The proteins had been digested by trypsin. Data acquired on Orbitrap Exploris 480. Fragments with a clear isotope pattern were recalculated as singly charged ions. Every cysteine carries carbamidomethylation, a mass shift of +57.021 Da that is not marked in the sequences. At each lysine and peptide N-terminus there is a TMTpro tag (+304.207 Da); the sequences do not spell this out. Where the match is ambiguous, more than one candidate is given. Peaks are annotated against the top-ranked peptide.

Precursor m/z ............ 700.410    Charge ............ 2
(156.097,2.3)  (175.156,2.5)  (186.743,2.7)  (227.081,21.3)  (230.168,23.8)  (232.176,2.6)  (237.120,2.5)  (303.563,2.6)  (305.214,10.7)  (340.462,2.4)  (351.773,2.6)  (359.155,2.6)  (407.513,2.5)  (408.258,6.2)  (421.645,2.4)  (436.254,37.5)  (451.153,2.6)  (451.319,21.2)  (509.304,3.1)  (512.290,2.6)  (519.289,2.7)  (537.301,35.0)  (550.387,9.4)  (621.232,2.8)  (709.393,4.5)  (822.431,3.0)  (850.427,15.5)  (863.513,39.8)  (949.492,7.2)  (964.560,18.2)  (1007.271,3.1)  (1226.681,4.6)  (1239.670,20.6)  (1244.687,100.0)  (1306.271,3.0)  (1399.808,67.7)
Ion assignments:
y1 +K	451.319
y2 +V	550.387
y5 +PSE	863.513
y6 +T	964.560
b1 +M	436.254
b2 +T	537.301
b5 +PSE	850.427
b6 +V	949.492
b2-H2O	519.289
a1	408.258
a2	509.304
a5	822.431
parent	1399.808
whole tag	305.214
Rank 1: MTPSEVK
Est. probability: 85%
Other possibilities: none close
Modifications: only the fixed ones; Elemental formula: C49[13C]14H108N10[15N]4O18S; Monoisotopic mass: 1398.8038 Da; Bond coverage: 4 of 6; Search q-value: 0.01; Precursor neutral mass: 1398.805 Da; Order not fixed by the main ion series: P3-E5